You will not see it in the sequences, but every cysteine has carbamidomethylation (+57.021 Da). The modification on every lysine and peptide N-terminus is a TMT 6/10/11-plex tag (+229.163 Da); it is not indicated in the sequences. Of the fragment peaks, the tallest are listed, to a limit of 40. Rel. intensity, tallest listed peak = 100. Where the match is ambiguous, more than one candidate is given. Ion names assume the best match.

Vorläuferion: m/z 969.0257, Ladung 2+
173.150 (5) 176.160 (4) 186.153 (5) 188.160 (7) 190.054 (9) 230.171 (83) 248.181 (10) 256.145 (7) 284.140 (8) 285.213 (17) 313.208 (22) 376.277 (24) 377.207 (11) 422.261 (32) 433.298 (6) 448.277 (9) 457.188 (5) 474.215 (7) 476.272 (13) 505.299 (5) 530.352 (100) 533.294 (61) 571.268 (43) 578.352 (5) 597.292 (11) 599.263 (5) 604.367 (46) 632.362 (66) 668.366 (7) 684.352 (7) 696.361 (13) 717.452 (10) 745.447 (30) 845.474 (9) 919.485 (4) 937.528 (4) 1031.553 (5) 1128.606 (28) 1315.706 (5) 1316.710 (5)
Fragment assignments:
* 230.171 = whole tag
* 376.277 = y(1)
* 377.207 = b(1)
* 433.298 = y(2)
* 476.272 = b(2)-CH4SO
* 530.352 = y(3)
* 533.294 = b(3)-CH4SO
* 597.292 = b(3)
* 599.263 = internal-PWN[Ammonia-loss]AF
* 632.362 = b(4)-CH4SO
* 668.366 = a(4)
* 696.361 = b(4)
* 745.447 = b(5)-CH4SO
* 845.474 = y(6)
* 1031.553 = y(7)
* 1128.606 = y(8)
First choice: M[Oxidation]YGVLPWN[Ammonia-loss]AFPGK (confidence 70%)
Precursor neutral mass: 1936.037 Da

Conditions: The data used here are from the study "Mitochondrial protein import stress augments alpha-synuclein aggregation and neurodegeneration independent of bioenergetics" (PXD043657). Sample species: Mus musculus. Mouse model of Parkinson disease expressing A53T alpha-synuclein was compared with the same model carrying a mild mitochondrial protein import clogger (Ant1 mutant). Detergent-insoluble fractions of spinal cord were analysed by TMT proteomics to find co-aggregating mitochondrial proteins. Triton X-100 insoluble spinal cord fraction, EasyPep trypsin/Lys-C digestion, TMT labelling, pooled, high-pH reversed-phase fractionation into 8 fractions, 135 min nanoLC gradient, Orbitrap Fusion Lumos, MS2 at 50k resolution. Sample details: material: spinal cord, Triton X-100 insoluble fraction; extract: 0.5% Triton X-100 insoluble fraction. Enzymatic digestion was performed using trypsin. Tandem mass spectra were obtained on Orbitrap Fusion Lumos.